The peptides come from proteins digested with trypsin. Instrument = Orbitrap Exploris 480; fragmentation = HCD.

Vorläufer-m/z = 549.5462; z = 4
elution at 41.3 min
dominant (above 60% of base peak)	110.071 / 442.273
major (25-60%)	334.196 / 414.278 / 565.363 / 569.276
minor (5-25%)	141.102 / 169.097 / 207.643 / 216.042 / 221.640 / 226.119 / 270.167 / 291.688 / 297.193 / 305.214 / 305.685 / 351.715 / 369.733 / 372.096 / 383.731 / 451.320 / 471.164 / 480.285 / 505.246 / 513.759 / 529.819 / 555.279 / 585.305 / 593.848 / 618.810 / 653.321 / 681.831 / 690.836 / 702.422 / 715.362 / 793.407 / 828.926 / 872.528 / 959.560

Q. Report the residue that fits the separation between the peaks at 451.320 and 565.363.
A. The distance between the peaks is 114.043, which fits the residue mass of asparagine (N), 114.043.

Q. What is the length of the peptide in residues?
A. 14 amino acid residues.

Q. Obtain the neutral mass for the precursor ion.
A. Mass (neutral) 2194.156 Da, computed as (m/z − 1.00728) × 4.

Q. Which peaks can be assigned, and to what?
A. 451.320 y(1)+ +K(+304.21), 565.363 y(2)+ +N, 702.422 y(3)+ +H, 351.715 y(3)++, 872.528 y(5)+ +GL, 959.560 y(6)+ +S, 480.285 y(6)++, 529.819 y(7)++ +V, 593.848 y(8)++ +Q, 715.362 y(9)++ +Y(+79.97), 793.407 y(11)++ +GV, 828.926 y(12)++ +A, 585.305 y(13)+++ +P, 442.273 b(1)+ +(+304.21)-H, 221.640 b(1)++, 270.167 b(2)++ +P, 305.685 b(3)++ +A, 334.196 b(4)++ +G, 383.731 b(5)++ +V, 505.246 b(6)++ +Y(+79.97), 569.276 b(7)++ +Q, 618.810 b(8)++ +V, 690.836 b(10)++ +SG, 653.321 b(9)-H2O++, 681.831 b(10)-H2O++, 414.278 a(1)+, 141.102 int PA-CO, 169.097 int PA, 226.119 int PAG, 372.096 int Y(+79.97)Q, 471.164 int VY(+79.97)Q, 110.071 imm. H, 216.042 imm. Y(ph), 305.214 cleaved tag

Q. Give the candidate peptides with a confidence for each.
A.
* (+304.21)-HPAGVY(+79.97)QVSGLHNK(+304.21) (confidence 99%)